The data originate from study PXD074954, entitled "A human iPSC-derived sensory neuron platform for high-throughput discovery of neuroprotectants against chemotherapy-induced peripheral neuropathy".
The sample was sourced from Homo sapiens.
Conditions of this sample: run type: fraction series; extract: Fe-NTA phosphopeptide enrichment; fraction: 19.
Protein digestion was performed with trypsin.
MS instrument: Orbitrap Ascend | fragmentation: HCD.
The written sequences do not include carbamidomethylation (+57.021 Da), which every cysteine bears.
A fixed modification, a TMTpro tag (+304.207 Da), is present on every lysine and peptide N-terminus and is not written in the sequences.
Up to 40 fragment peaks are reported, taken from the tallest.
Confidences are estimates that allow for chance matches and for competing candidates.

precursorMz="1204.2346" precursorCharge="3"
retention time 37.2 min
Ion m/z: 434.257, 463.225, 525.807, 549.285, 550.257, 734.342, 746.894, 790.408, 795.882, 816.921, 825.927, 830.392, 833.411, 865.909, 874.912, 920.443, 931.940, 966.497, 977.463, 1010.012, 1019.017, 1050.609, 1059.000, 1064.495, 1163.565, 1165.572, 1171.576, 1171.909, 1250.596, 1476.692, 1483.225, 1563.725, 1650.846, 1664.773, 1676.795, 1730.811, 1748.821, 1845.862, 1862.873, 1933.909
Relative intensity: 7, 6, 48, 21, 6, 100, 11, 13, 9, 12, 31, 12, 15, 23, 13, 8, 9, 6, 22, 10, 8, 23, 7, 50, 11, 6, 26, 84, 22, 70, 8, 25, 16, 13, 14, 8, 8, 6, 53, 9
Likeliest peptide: EDKS[Phospho]PSEESAPTTSPESVSGSVPSSGSSGR, 98%
Modified residues: phosphorylation on S4
Elemental formula: C132[13C]14H239N36[15N]4O63P
Calculated monoisotopic mass: 3609.6816 Da
Species: Homo sapiens
Observed mass: 3609.682 Da
Marked peaks:
- b1, 434.26
- y5, 463.23
- b4-H3PO4(2+), 525.81
- b2, 549.29
- y6, 550.26
- y8, 734.34
- b8-H3PO4(2+), 746.89
- b9-H3PO4(2+), 790.41
- b8(2+), 795.88
- b10-H3PO4(2+), 825.93
- b9-H2O(2+), 830.39
- y9, 833.41
- b10-H2O(2+), 865.91
- b10(2+), 874.91
- y10, 920.44
- y20(2+), 931.94
- y11, 977.46
- b14-H3PO4(2+), 1019.02
- b4-H3PO4, 1050.61
- b14-H2O(2+), 1059.00
- y12, 1064.50
- y13, 1163.57
- precursor-H3PO4(3+), 1171.58
- precursor-H3PO4(3+) 13C, 1171.91
- y14, 1250.60
- y16, 1476.69
- y17, 1563.73
- b10-H3PO4, 1650.85
- y18, 1664.77
- b10-H2O, 1730.81
- b10, 1748.82
- b11, 1845.86
- y20, 1862.87
- y21, 1933.91